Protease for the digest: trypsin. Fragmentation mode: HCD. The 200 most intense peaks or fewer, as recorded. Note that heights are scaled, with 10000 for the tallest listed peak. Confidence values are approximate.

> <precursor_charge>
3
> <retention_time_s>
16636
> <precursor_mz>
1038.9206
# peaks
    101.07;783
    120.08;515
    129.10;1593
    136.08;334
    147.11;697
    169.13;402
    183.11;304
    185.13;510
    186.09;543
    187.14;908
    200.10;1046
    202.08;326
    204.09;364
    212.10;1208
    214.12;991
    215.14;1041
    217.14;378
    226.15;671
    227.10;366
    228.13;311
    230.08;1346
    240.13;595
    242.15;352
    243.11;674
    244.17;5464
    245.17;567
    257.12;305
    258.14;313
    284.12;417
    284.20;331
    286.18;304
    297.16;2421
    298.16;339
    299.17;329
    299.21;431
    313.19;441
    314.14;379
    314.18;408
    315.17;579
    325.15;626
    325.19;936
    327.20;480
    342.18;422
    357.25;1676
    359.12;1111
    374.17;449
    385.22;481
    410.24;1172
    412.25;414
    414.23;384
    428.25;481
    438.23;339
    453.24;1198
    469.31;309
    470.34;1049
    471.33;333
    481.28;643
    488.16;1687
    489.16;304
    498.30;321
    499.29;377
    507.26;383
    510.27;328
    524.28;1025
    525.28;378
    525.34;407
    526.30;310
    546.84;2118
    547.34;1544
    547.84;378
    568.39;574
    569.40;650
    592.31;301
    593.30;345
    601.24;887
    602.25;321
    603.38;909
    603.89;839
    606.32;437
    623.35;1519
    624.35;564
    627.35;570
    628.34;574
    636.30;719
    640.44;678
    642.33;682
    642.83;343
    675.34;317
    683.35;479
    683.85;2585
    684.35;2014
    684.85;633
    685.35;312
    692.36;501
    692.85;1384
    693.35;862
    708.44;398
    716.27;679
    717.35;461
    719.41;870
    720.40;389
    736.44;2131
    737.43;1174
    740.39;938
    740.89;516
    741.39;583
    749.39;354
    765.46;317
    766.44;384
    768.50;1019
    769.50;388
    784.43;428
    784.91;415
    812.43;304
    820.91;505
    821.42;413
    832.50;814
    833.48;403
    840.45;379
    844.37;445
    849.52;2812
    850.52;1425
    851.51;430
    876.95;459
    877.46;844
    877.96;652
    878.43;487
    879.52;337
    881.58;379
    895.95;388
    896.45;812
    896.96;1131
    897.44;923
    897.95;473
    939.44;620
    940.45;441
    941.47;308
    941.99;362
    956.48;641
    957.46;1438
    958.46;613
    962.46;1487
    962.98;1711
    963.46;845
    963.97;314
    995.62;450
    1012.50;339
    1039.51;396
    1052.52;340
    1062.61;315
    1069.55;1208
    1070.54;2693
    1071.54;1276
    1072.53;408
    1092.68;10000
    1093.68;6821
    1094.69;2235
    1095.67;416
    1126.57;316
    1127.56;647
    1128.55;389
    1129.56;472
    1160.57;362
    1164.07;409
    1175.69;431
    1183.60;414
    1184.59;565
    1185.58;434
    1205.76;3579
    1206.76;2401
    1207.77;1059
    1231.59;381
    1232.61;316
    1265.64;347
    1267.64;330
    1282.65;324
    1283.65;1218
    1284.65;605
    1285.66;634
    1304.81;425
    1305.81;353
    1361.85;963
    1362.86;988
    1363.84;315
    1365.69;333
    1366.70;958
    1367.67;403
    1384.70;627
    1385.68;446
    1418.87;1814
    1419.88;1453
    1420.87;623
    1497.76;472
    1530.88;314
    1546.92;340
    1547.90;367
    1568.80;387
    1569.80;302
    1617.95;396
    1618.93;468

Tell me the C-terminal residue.
It is lysine (K).

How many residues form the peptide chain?
Length: 30 residues.

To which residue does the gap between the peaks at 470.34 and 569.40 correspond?
Between the peaks lies a gap of 99.06, matching valine (V), for which the residue mass is 99.07.

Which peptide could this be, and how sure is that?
{"NDEELN[+0.9840]KLLGGVTIAQGGVLPNIQAVLLPK": "99%"}

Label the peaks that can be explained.
101.07: immonium Q
129.10: y(1)-H2O
147.11: y(1)
185.13: internal IA
186.09: internal QG
187.14: internal TI-CO
200.10: internal AQ
202.08: a(2)
212.10: internal PN
214.12: internal GGV
215.14: internal TI
226.15: y(2)-H2O
228.13: internal NI
230.08: b(2)
240.13: internal GVT-H2O
242.15: internal IQ
243.11: internal QGG
244.17: y(2)
245.17: y(2) 13C
257.12: internal AQG
258.14: internal GVT
284.20: internal LLG
286.18: internal TIA
299.17: internal QAV
313.19: internal IAQ
314.14: internal AQGG
315.17: internal GGVT
325.19: internal LPN
327.20: internal LGGV
342.18: internal QGGV
357.25: y(3)
359.12: b(3)
412.25: internal IQAV
414.23: internal TIAQ
453.24: internal PNIQ
470.34: y(4)
488.16: b(4)
489.16: b(4) 13C
524.28: internal PNIQA
546.84: y(10)^2+
547.34: y(10)^2+ 13C
547.84: y(10)^2+ 13C2
569.40: y(5)
601.24: b(5)
602.25: b(5) 13C
603.38: y(11)^2+
603.89: y(11)^2+ 13C
623.35: internal PNIQAV
624.35: internal PNIQAV 13C
640.44: y(6)
642.33: b(12)^2+
642.83: b(12)^2+ 13C
683.85: b(13)-H2O^2+
684.35: b(13)-H2O^2+ 13C
684.85: b(13)-H2O^2+ 13C2
685.35: b(13)-H2O^2+ 13C3
692.85: b(13)^2+
693.35: b(13)^2+ 13C
716.27: b(6)
740.39: b(14)-H2O^2+
740.89: b(14)-H2O^2+ 13C
741.39: b(14)-H2O^2+ 13C2
749.39: b(14)^2+
765.46: y(15)-NH3^2+
768.50: y(7)
769.50: y(7) 13C
784.91: b(15)^2+
844.37: b(7)
877.46: b(17)^2+
877.96: b(17)^2+ 13C
881.58: y(8)
896.96: b(18)-H2O^2+
897.44: b(18)-NH3^2+
939.44: b(8)-H2O
940.45: b(8)-H2O 13C
957.46: b(8)
958.46: b(8) 13C
995.62: y(9)
1052.52: b(9)-H2O
1070.54: b(9)
1071.54: b(9) 13C
1072.53: b(9) 13C2
1092.68: y(10)
1093.68: y(10) 13C
1094.69: y(10) 13C2
1127.56: b(10)
1184.59: b(11)
1205.76: y(11)
1206.76: y(11) 13C
1207.77: y(11) 13C2
1265.64: b(12)-H2O
1283.65: b(12)
1284.65: b(12) 13C
1285.66: b(12) 13C2
1361.85: y(13)
1366.70: b(13)-H2O
1367.67: b(13)-NH3
1384.70: b(13)
1418.87: y(14)
1419.88: y(14) 13C
1420.87: y(14) 13C2
1546.92: y(15)
1568.80: b(15)
1569.80: b(15) 13C
1617.95: y(16)

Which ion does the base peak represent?
Peak m/z 1092.68 -> y(10): the last 10 residues (PNIQAVLLPK), charge 1+.

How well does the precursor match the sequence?
Calculated m/z: 1038.9185; error: +2.0 ppm.